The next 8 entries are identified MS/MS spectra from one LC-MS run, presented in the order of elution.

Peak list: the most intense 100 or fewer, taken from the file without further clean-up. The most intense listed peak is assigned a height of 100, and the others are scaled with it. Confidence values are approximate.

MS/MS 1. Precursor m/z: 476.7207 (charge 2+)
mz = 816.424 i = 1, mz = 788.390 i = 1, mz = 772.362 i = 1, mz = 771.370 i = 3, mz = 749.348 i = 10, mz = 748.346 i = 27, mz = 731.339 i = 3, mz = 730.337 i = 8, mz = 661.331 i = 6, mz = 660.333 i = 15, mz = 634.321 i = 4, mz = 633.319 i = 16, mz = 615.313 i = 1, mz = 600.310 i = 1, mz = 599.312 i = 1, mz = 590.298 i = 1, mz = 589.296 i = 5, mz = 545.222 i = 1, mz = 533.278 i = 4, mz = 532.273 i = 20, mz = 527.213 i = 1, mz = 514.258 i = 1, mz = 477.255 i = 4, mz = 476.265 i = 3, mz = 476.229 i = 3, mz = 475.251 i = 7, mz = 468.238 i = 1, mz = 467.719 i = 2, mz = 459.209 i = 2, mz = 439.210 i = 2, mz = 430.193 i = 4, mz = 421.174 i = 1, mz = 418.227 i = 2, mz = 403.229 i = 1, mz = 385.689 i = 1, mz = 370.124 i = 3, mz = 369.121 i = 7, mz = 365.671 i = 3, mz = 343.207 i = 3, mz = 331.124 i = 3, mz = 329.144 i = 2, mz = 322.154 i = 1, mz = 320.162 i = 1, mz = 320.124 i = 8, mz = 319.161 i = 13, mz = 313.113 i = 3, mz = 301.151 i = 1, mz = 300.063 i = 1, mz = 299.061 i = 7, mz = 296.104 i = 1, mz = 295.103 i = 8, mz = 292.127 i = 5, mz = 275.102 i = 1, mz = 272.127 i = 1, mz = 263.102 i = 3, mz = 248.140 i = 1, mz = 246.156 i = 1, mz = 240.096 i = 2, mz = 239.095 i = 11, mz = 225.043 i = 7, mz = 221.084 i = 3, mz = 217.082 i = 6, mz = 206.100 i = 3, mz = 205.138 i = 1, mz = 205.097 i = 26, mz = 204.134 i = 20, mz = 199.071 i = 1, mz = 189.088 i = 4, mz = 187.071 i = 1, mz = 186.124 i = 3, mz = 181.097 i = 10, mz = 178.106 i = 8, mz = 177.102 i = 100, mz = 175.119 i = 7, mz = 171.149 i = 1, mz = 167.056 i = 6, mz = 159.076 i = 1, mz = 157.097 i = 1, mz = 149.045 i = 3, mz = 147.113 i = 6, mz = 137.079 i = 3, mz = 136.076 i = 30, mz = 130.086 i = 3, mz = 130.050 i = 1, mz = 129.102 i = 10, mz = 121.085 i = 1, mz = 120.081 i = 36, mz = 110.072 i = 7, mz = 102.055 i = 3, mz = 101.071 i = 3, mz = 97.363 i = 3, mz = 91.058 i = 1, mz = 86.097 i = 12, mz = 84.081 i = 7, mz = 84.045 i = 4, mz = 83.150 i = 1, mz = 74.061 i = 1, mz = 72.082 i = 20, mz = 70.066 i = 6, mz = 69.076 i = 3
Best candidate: GFDTGGVDGK (0.99)
Peak annotations:
| m/z | ion |
|---|---|
| 147.113 | y1+ |
| 204.134 | y2+ |
| 319.161 | y3+ |
| 418.227 | y4+ |
| 532.273 | y6+ |
| 633.319 | y7+ |
| 748.346 | y8+ |
| 205.097 | b2+ |
| 320.124 | b3+ |
| 421.174 | b4+ |
| 129.102 | y1-H2O+ |
| 130.086 | y1-NH3+ |
| 186.124 | y2-H2O+ |
| 301.151 | y3-H2O+ |
| 514.258 | y6-H2O+ |
| 615.313 | y7-H2O+ |
| 730.337 | y8-H2O+ |
| 365.671 | y8-H2O++ |
| 439.210 | y9-H2O++ |
| 177.102 | a2+ |
| 292.127 | a3+ |
| 467.719 | parent-H2O++ |
| 157.097 | GV internal |
| 159.076 | TG internal |
| 189.088 | DT-CO internal |
| 199.071 | DT-H2O internal |
| 217.082 | DT internal |
| 263.102 | FD internal |
| 329.144 | GGVD internal |
| 331.124 | DTGG internal |
| 72.082 | immonium V |
| 74.061 | immonium T |
| 84.081 | immonium K-NH3 |
| 120.081 | immonium F |
| 121.085 | immonium F M+1 |
| 178.106 | a2+ M+1 |
| 205.138 | y2+ M+1 |
| 206.100 | b2+ M+1 |
| 320.162 | y3+ M+1 |
| 533.278 | y6+ M+1 |
| 634.321 | y7+ M+1 |
| 731.339 | y8-H2O+ M+1 |
| 749.348 | y8+ M+1 |

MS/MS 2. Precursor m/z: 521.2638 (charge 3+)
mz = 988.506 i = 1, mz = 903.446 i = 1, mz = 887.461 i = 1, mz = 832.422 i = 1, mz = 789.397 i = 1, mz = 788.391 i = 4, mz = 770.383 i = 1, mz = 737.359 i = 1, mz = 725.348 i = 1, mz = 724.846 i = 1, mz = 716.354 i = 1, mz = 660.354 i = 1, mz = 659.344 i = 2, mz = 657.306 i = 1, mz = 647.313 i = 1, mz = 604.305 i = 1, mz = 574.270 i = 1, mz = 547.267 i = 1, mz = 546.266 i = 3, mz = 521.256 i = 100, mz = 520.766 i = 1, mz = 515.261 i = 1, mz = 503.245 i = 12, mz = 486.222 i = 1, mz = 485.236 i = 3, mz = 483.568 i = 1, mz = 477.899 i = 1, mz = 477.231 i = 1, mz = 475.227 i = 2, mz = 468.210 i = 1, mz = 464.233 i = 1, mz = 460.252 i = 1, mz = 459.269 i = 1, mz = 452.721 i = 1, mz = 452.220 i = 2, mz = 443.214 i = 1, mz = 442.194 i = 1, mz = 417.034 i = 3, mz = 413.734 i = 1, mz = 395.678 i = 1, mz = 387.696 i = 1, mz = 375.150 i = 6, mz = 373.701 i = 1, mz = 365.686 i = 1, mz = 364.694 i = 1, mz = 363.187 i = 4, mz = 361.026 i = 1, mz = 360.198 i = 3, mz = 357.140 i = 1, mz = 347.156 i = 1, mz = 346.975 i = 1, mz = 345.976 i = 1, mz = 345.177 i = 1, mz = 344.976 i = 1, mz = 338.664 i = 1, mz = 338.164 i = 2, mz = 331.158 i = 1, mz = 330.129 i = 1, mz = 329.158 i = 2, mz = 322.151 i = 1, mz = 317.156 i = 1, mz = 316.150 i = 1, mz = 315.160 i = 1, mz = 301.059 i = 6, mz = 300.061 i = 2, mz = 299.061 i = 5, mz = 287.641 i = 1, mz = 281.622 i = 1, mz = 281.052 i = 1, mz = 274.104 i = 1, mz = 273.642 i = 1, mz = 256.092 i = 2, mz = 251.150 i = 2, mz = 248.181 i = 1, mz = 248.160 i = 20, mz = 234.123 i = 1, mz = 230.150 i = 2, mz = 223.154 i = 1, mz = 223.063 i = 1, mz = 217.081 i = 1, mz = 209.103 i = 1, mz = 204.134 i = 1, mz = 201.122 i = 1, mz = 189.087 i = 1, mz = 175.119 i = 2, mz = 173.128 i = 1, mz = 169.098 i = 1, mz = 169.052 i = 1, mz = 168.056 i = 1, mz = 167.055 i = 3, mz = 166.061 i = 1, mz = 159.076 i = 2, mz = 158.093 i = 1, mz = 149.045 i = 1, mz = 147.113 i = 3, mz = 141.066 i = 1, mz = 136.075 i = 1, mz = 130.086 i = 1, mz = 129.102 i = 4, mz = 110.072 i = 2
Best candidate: LHDAHTVELADGQR (0.99)
Peak annotations:
| m/z | ion |
|---|---|
| 175.119 | y1+ |
| 360.198 | y3+ |
| 475.227 | y4+ |
| 546.266 | y5+ |
| 659.344 | y6+ |
| 788.391 | y7+ |
| 887.461 | y8+ |
| 988.506 | y9+ |
| 724.846 | y13++ |
| 483.568 | y13+++ |
| 251.150 | b2+ |
| 574.270 | b5+ |
| 287.641 | b5++ |
| 338.164 | b6++ |
| 387.696 | b7++ |
| 452.220 | b8++ |
| 158.093 | y1-NH3+ |
| 770.383 | y7-H2O+ |
| 647.313 | y12-H2O++ |
| 657.306 | b6-H2O+ |
| 329.158 | b6-H2O++ |
| 443.214 | b8-H2O++ |
| 223.154 | a2+ |
| 515.261 | parent-H2O+++ |
| 110.072 | immonium H |
| 338.664 | b6++ M+1 |
| 452.721 | b8++ M+1 |
| 547.267 | y5+ M+1 |
| 660.354 | y6+ M+1 |
| 725.348 | y13++ M+1 |
| 789.397 | y7+ M+1 |

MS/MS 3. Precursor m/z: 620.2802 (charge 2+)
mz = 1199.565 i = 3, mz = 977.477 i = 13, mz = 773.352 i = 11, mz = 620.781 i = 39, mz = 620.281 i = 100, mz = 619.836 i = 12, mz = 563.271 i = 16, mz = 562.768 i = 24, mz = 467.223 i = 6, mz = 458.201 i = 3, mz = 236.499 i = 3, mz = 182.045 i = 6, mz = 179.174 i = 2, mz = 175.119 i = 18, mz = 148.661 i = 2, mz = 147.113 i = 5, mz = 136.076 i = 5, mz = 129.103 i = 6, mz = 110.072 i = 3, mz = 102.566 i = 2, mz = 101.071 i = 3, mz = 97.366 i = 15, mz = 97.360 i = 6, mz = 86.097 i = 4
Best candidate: DRADLSDYER (0.90)
Peak annotations:
| m/z | ion |
|---|---|
| 175.119 | y1+ |
| 467.223 | y3+ |
| 562.768 | y9++ |
| 458.201 | b4+ |
| 773.352 | b7+ |
| 620.281 | parent++ |
| 86.097 | immonium L/I |
| 136.076 | immonium Y |
| 563.271 | y9++ M+1 |
| 620.781 | parent++ M+1 |

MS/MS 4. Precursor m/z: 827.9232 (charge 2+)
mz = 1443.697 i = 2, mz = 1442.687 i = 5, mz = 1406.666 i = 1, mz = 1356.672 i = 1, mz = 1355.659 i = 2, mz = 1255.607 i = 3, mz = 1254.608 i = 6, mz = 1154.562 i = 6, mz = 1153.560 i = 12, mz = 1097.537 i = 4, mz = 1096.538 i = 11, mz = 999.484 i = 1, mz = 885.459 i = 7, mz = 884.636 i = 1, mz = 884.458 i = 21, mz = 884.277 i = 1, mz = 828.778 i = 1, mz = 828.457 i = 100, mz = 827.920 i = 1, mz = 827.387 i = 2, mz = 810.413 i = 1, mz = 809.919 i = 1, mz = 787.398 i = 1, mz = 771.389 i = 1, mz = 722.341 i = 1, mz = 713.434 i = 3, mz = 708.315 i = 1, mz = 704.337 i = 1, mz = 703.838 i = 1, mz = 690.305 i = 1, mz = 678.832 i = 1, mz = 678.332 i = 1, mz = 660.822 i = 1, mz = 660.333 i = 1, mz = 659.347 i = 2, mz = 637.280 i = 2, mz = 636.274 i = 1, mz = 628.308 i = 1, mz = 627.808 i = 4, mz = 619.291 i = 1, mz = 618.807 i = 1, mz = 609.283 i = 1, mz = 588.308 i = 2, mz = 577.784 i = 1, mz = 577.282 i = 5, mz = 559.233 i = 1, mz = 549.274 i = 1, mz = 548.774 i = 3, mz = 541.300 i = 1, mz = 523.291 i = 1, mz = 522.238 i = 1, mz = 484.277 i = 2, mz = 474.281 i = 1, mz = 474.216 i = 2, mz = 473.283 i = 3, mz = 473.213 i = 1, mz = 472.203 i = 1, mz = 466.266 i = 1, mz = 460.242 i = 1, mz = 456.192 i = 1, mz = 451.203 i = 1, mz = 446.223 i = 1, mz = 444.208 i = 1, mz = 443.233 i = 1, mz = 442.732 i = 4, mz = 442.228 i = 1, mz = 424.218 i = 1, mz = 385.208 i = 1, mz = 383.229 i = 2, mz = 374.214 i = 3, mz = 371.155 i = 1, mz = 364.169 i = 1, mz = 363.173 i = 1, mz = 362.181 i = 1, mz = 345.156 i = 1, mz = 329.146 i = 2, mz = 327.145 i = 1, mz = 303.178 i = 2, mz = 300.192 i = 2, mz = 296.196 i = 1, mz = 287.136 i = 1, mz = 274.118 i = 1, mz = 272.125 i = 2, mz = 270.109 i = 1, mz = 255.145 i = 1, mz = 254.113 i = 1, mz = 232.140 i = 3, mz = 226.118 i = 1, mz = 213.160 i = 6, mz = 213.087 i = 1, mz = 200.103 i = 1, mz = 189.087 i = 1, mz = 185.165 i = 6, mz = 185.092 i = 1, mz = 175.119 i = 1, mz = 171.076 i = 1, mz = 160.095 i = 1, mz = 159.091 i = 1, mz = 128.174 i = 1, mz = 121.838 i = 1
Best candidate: LVSTTGPDPQADVAAGR (0.99)
Peak annotations:
| m/z | ion |
|---|---|
| 175.119 | y1+ |
| 232.140 | y2+ |
| 303.178 | y3+ |
| 374.214 | y4+ |
| 473.283 | y5+ |
| 588.308 | y6+ |
| 659.347 | y7+ |
| 787.398 | y8+ |
| 884.458 | y9+ |
| 442.732 | y9++ |
| 999.484 | y10+ |
| 1096.538 | y11+ |
| 548.774 | y11++ |
| 1153.560 | y12+ |
| 577.282 | y12++ |
| 1254.608 | y13+ |
| 627.808 | y13++ |
| 1355.659 | y14+ |
| 678.332 | y14++ |
| 1442.687 | y15+ |
| 213.160 | b2+ |
| 300.192 | b3+ |
| 771.389 | b8+ |
| 618.807 | y13-H2O++ |
| 619.291 | y13-NH3++ |
| 383.229 | b4-H2O+ |
| 484.277 | b5-H2O+ |
| 541.300 | b6-H2O+ |
| 185.165 | a2+ |
| 827.920 | parent++ |
| 171.076 | ST-H2O internal |
| 185.092 | PD-CO internal |
| 189.087 | ST internal |
| 200.103 | QA internal |
| 213.087 | PD internal |
| 226.118 | PQ internal |
| 270.109 | GPD internal |
| 371.155 | TGPD internal |
| 443.233 | y9++ M+1 |
| 549.274 | y11++ M+1 |
| 577.784 | y12++ M+1 |
| 628.308 | y13++ M+1 |
| 678.832 | y14++ M+1 |
| 885.459 | y9+ M+1 |
| 1097.537 | y11+ M+1 |
| 1154.562 | y12+ M+1 |
| 1255.607 | y13+ M+1 |
| 1356.672 | y14+ M+1 |
| 1443.697 | y15+ M+1 |

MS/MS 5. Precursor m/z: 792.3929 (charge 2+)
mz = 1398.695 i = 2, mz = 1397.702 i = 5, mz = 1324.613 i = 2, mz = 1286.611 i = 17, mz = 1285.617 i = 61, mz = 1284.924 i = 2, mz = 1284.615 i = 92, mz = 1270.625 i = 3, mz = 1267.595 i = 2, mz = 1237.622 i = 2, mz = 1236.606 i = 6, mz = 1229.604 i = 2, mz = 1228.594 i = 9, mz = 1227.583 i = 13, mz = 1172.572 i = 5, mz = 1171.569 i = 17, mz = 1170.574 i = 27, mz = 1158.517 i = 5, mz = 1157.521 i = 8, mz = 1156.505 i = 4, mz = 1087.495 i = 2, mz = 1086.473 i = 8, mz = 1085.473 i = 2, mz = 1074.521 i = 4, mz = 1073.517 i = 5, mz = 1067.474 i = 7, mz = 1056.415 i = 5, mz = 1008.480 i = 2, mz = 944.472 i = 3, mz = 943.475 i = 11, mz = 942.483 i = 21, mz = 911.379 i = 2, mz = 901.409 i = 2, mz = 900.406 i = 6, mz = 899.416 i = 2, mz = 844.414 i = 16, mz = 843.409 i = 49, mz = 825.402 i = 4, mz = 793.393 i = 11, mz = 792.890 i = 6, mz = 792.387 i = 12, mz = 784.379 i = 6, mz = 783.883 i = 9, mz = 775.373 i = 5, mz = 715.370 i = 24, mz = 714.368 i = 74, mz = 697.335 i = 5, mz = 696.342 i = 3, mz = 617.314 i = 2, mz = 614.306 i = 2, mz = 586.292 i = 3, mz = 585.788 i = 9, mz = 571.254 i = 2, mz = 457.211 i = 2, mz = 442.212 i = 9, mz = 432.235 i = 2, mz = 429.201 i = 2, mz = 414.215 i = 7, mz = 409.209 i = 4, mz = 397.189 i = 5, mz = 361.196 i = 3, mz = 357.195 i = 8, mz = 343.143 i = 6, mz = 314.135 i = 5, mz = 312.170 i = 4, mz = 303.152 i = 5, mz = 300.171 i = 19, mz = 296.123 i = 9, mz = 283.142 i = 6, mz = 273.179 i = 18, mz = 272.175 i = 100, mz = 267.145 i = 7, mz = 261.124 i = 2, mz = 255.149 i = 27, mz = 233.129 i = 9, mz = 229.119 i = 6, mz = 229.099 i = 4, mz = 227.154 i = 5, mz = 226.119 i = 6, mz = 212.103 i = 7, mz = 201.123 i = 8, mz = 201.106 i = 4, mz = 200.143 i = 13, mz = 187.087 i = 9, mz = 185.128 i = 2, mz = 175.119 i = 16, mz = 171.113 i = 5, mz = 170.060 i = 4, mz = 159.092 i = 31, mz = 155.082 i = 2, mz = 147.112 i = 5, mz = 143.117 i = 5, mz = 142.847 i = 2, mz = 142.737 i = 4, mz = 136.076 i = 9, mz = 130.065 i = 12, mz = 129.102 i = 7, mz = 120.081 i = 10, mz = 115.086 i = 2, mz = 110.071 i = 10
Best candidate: WIGGPMVEPGQAWR (0.99)
Peak annotations:
| m/z | ion |
|---|---|
| 175.119 | y1+ |
| 361.196 | y2+ |
| 432.235 | y3+ |
| 617.314 | y5+ |
| 714.368 | y6+ |
| 843.409 | y7+ |
| 942.483 | y8+ |
| 1073.517 | y9+ |
| 1170.574 | y10+ |
| 585.788 | y10++ |
| 1227.583 | y11+ |
| 614.306 | y11++ |
| 1284.615 | y12+ |
| 1397.702 | y13+ |
| 300.171 | b2+ |
| 357.195 | b3+ |
| 414.215 | b4+ |
| 697.335 | y6-NH3+ |
| 825.402 | y7-H2O+ |
| 1267.595 | y12-NH3+ |
| 272.175 | a2+ |
| 783.883 | parent-NH3++ |
| 143.117 | IG-CO internal |
| 155.082 | GP internal |
| 171.113 | IG internal |
| 201.106 | PM-CO internal |
| 201.123 | VE-CO internal |
| 212.103 | GGP internal |
| 229.099 | PM internal |
| 229.119 | VE internal |
| 283.142 | PGQ internal |
| 343.143 | GGPM internal |
| 457.211 | PMVE internal |
| 159.092 | immonium W |
| 273.179 | a2+ M+1 |
| 586.292 | y10++ M+1 |
| 715.370 | y6+ M+1 |
| 784.379 | parent-NH3++ M+1 |
| 844.414 | y7+ M+1 |
| 1074.521 | y9+ M+1 |
| 1171.569 | y10+ M+1 |
| 1172.572 | y10+ M+2 |
| 1228.594 | y11+ M+1 |
| 1229.604 | y11+ M+2 |
| 1285.617 | y12+ M+1 |
| 1286.611 | y12+ M+2 |
| 1398.695 | y13+ M+1 |

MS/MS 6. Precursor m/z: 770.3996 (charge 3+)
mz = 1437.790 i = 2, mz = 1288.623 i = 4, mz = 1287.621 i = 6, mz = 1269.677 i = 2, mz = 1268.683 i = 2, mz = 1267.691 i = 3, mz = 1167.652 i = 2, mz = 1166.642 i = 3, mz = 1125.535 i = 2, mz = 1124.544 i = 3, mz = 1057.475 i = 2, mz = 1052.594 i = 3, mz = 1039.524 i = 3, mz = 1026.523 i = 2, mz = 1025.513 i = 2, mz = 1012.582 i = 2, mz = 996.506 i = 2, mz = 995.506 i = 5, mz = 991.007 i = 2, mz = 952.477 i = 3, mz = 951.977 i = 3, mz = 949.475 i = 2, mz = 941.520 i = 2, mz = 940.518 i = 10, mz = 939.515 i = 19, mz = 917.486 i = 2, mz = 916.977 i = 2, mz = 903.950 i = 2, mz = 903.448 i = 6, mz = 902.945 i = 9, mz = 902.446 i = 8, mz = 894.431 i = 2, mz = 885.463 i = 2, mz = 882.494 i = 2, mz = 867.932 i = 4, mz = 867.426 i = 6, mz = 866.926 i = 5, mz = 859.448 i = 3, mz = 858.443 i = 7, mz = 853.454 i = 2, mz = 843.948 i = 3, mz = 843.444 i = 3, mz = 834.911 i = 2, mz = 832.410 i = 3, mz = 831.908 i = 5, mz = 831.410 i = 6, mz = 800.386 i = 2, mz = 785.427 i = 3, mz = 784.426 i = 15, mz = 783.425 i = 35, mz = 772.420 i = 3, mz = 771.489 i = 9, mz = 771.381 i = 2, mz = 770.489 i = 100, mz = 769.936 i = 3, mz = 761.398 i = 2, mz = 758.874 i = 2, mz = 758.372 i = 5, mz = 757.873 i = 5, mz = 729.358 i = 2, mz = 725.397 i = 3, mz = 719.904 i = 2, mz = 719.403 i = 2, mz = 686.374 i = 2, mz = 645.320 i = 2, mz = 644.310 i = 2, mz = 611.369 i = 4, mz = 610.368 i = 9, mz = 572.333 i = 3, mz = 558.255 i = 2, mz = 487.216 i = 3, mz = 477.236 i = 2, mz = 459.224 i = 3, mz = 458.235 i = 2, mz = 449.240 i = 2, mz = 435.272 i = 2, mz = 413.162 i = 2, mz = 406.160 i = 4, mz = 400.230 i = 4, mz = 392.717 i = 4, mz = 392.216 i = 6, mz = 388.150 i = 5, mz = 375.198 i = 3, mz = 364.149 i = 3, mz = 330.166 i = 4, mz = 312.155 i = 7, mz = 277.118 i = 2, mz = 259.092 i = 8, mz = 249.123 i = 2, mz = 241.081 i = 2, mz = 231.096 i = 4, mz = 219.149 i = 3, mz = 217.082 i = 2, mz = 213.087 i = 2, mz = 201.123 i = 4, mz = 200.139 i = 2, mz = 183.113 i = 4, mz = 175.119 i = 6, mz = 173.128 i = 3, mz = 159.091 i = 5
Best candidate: LSEFFM[+15.9949]TGLTNIGVPNHFIR (0.99)
Peak annotations:
| m/z | ion |
|---|---|
| 175.119 | y1+ |
| 435.272 | y3+ |
| 572.333 | y4+ |
| 686.374 | y5+ |
| 783.425 | y6+ |
| 392.216 | y6++ |
| 882.494 | y7+ |
| 939.515 | y8+ |
| 1052.594 | y9+ |
| 1166.642 | y10+ |
| 1267.691 | y11+ |
| 1437.790 | y13+ |
| 719.403 | y13++ |
| 843.444 | y15++ |
| 916.977 | y16++ |
| 201.123 | b2+ |
| 330.166 | b3+ |
| 477.236 | b4+ |
| 183.113 | b2-H2O+ |
| 312.155 | b3-H2O+ |
| 459.224 | b4-H2O+ |
| 173.128 | a2+ |
| 449.240 | a4+ |
| 217.082 | SE internal |
| 249.123 | EF-CO internal |
| 277.118 | EF internal |
| 364.149 | SEF internal |
| 392.717 | y6++ M+1 |
| 719.904 | y13++ M+1 |
| 784.426 | y6+ M+1 |
| 785.427 | y6+ M+2 |
| 843.948 | y15++ M+1 |
| 917.486 | y16++ M+1 |
| 940.518 | y8+ M+1 |
| 941.520 | y8+ M+2 |
| 1167.652 | y10+ M+1 |
| 1268.683 | y11+ M+1 |
| 1269.677 | y11+ M+2 |
Likely interfering peptide: EEFVAAFGGIYEHSPWIAER, 3+, precursor 770.04. Ions: b2+ 259.092, y3+ 375.198, b3+ 406.160, y7+ 858.443, y8+ 995.506, y9+ 1124.544

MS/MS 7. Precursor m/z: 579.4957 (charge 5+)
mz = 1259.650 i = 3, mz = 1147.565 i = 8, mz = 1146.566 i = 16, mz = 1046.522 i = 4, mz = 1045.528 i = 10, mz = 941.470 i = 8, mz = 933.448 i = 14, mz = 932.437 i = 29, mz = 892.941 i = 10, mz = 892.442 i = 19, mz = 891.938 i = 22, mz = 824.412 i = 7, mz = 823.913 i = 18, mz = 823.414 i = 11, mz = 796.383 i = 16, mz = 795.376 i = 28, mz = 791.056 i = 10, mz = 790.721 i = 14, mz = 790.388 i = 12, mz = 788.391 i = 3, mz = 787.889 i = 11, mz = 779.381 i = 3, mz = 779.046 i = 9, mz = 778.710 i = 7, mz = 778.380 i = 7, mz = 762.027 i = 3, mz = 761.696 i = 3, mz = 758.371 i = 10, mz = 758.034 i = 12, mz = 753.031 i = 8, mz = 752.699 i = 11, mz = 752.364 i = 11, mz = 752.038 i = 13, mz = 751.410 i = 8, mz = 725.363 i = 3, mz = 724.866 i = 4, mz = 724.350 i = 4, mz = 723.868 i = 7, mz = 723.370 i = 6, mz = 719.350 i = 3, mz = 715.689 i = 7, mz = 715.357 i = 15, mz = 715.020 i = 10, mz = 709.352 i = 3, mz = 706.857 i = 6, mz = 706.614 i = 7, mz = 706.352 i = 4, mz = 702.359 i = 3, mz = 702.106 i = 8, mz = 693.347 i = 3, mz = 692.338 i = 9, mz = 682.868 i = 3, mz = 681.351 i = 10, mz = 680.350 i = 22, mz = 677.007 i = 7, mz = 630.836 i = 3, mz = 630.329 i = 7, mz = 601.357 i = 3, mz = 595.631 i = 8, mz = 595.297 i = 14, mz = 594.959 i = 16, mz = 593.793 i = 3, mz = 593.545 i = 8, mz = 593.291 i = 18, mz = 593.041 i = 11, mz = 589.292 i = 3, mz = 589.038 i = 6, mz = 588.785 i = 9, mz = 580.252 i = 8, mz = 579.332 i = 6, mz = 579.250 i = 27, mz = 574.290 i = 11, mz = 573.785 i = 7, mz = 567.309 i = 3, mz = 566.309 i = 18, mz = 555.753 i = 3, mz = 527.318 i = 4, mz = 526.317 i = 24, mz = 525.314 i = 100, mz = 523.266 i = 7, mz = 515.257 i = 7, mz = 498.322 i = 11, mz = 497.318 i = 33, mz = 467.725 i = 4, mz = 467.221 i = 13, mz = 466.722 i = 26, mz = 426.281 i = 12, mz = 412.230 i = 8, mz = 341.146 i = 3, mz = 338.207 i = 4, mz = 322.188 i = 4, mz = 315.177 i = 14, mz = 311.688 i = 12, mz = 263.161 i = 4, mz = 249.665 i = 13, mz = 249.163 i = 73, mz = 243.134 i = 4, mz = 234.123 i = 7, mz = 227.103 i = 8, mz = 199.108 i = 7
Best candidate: ASRPLPENFVHAEWITLHDNPFFR (0.99)
Peak annotations:
| m/z | ion |
|---|---|
| 322.188 | y2+ |
| 566.309 | y4+ |
| 680.350 | y5+ |
| 795.376 | y6+ |
| 932.437 | y7+ |
| 466.722 | y7++ |
| 1045.528 | y8+ |
| 523.266 | y8++ |
| 1146.566 | y9+ |
| 573.785 | y9++ |
| 1259.650 | y10+ |
| 630.329 | y10++ |
| 723.370 | y11++ |
| 787.889 | y12++ |
| 823.414 | y13++ |
| 891.938 | y14++ |
| 594.959 | y14+++ |
| 941.470 | y15++ |
| 677.007 | y16+++ |
| 715.020 | y17+++ |
| 758.034 | y18+++ |
| 790.388 | y19+++ |
| 315.177 | b3+ |
| 412.230 | b4+ |
| 525.314 | b5+ |
| 263.161 | b5++ |
| 311.688 | b6++ |
| 751.410 | b7+ |
| 497.318 | a5+ |
| 199.108 | PE-CO internal |
| 227.103 | PE internal |
| 341.146 | PEN internal |
| 467.221 | TLHD internal |
| 498.322 | a5+ M+1 |
| 526.317 | b5+ M+1 |
| 527.318 | b5+ M+2 |
| 567.309 | y4+ M+1 |
| 595.297 | y14+++ M+1 |
| 595.631 | y14+++ M+2 |
| 630.836 | y10++ M+1 |
| 681.351 | y5+ M+1 |
| 715.357 | y17+++ M+1 |
| 715.689 | y17+++ M+2 |
| 723.868 | y11++ M+1 |
| 758.371 | y18+++ M+1 |
| 788.391 | y12++ M+1 |
| 790.721 | y19+++ M+1 |
| 791.056 | y19+++ M+2 |
| 796.383 | y6+ M+1 |
| 823.913 | y13++ M+1 |
| 824.412 | y13++ M+2 |
| 892.442 | y14++ M+1 |
| 892.941 | y14++ M+2 |
| 933.448 | y7+ M+1 |
| 1147.565 | y9+ M+1 |

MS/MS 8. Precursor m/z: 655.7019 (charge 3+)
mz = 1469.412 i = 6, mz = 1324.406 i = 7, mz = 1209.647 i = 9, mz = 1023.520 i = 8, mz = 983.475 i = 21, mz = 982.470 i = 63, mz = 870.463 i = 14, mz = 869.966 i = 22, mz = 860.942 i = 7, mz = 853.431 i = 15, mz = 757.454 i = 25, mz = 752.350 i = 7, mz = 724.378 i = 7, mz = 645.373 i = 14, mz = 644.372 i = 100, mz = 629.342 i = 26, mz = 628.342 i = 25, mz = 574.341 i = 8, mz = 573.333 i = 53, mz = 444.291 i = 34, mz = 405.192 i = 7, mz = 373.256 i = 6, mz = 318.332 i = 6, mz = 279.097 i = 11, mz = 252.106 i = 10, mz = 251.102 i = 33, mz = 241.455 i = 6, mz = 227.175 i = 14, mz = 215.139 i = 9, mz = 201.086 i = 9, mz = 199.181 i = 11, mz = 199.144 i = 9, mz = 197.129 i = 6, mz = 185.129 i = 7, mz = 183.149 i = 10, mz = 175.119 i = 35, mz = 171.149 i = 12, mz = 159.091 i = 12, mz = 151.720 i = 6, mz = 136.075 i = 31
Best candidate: LLPPLTISDEEIAEAVVR (0.90)
Peak annotations:
| m/z | ion |
|---|---|
| 175.119 | y1+ |
| 373.256 | y3+ |
| 444.291 | y4+ |
| 573.333 | y5+ |
| 644.372 | y6+ |
| 757.454 | y7+ |
| 869.966 | y16++ |
| 227.175 | b2+ |
| 199.181 | a2+ |
| 171.149 | VV-CO internal |
| 185.129 | IA internal |
| 197.129 | LT-H2O internal |
| 199.144 | VV internal |
| 201.086 | AE internal |
| 215.139 | LT internal |
| 574.341 | y5+ M+1 |
| 645.373 | y6+ M+1 |
| 870.463 | y16++ M+1 |

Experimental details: Sample source (organism): Paracoccus denitrificans SD1. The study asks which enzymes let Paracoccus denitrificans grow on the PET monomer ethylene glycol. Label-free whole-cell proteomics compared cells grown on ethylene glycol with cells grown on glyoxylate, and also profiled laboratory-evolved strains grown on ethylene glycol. Conditions of this sample: material: cells. The digest was prepared with trypsin. Fragment spectra were generated by HCD and measured on Orbitrap Exploris 480.